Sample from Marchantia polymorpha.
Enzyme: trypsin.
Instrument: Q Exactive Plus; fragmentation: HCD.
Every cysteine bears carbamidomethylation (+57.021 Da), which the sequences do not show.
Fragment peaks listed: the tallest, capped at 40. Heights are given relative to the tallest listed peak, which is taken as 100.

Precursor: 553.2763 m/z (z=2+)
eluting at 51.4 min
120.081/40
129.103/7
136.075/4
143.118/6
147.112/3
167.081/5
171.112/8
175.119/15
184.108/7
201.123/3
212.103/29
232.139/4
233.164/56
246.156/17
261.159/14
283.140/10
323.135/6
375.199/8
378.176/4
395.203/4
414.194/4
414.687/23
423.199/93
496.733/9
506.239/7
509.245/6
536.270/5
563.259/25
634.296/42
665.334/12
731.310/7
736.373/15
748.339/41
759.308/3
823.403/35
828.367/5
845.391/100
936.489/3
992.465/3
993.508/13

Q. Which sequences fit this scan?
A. IFPNAGMEAR (0.99)

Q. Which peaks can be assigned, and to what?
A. 120.081 imm F, 175.119 y1, 184.108 int PN-CO, 212.103 int PN, 233.164 a2, 246.156 y2, 261.159 b2, 283.140 int PNA, 375.199 y3, 414.194 y8-H2O++, 414.687 y8-NH3++, 423.199 y8++, 496.733 y9++, 506.239 y4, 563.259 y5, 634.296 y6, 731.310 y7-NH3, 748.339 y7, 828.367 y8-NH3, 845.391 y8, 992.465 y9